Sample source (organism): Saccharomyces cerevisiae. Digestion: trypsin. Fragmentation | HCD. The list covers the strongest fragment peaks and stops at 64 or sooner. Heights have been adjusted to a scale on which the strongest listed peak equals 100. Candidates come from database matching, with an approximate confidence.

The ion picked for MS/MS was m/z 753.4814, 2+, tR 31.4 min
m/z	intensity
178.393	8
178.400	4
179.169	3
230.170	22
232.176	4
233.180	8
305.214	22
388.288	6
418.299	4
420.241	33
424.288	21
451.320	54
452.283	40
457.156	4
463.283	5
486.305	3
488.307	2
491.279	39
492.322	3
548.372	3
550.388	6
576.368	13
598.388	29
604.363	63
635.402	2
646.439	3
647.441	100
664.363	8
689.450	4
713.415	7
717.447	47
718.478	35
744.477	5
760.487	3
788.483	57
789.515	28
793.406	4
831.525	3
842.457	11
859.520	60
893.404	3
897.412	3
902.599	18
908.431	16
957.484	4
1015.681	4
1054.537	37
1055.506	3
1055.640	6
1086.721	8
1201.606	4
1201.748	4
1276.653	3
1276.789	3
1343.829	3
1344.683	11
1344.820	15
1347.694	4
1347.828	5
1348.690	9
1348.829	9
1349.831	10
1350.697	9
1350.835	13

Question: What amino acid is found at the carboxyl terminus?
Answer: Lysine (K)

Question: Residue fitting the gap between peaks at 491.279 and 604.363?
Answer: The two peaks differ by 113.084; this matches leucine or isoleucine (L/I), residue mass 113.084.

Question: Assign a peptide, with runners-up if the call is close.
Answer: (+304.21)-DAIIAAPVK(+304.21)
Certainty: 99%

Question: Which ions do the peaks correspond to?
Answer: y1 at 451.320, y2 at 550.388, y3 at 647.441, y4 at 718.478, y5 at 789.515, y6 at 902.599, y7 at 1015.681, y8 at 1086.721, b1 at 420.241, b2 at 491.279, b3 at 604.363, b4 at 717.447, b5 at 788.483, b6 at 859.520, b8 at 1055.640, a2 at 463.283, a3 at 576.368, a4 at 689.450, a5 at 760.487, a6 at 831.525, precursor-H2O++ at 744.477, intact tag at 305.214

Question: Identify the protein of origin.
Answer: High mobility group protein 1 (HMO1, Q03973), residues 85 to 93.

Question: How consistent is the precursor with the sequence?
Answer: The calculated m/z equals 753.4810; accordingly, the error equals +0.6 ppm.

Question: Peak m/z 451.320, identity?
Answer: m/z 451.320 = y1; the last residue (K), charge 1+.

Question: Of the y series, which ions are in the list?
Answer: y1, y2, y3, y4, y5, y6, y7 and y8.